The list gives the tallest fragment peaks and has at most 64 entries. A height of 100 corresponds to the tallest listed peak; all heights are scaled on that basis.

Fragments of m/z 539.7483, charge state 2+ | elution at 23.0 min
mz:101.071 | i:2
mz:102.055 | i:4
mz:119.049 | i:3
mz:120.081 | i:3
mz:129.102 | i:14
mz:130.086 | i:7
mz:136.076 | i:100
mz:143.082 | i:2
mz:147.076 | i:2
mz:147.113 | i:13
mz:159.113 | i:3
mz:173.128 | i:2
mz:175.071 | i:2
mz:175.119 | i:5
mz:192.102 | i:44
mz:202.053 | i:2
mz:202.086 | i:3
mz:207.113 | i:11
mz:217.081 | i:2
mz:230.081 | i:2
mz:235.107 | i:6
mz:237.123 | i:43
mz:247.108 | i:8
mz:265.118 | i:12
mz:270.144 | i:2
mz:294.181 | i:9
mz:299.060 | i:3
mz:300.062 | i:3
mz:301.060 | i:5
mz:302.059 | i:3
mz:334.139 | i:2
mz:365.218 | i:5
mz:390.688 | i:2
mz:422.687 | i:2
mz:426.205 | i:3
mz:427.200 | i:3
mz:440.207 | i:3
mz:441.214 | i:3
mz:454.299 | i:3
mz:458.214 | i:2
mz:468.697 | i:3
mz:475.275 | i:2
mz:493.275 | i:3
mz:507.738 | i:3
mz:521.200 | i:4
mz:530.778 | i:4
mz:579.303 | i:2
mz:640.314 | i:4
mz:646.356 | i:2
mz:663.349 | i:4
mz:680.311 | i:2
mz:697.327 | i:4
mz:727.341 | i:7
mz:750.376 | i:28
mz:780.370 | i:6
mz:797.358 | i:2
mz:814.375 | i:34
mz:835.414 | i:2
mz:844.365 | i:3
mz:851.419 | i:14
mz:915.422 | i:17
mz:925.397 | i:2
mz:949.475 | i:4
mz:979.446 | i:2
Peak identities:
147.113 → y(1)
294.181 → y(2)
365.218 → y(3)
493.275 → y(4)
640.314 → y(5)
727.341 → y(6)
814.375 → y(7)
915.422 → y(8)
458.214 → y(8)^2+
265.118 → b(2)
129.102 → y(1)-H2O
130.086 → y(1)-NH3
663.349 → y(6)-CH4SO
750.376 → y(7)-CH4SO
851.419 → y(8)-CH4SO
247.108 → b(2)-H2O
334.139 → b(3)-H2O
237.123 → a(2)
147.076 → internal SS-CO
175.071 → internal SS
101.071 → imm. Q
120.081 → imm. F
136.076 → imm. Y
First choice: YTSSM(+15.99)QAFK, almost certain
PTMs: oxidation on M5
Molecular formula: C47H71N11O16S
Monoisotopic mass: 1077.4801 Da
Explained intensity: 66%
Bond coverage: 8 of 8
Source protein: ADP/ATP translocase (AXG93_1217s1620, A0A176VT10)

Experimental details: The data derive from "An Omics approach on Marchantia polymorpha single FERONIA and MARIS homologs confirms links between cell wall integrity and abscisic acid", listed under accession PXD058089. Origin (species): Marchantia polymorpha. Conditions of this sample: run type: fraction series; material: thallus with rhizoids; pooled conditions: Tak-1, Tak-2, Mpfer-1, Mpmri-1; extract: strong cation exchange fractionation; fraction: SCX fraction 5. Proteins were cut into peptides with trypsin. Instrument = Q Exactive Plus; fragmentation = HCD.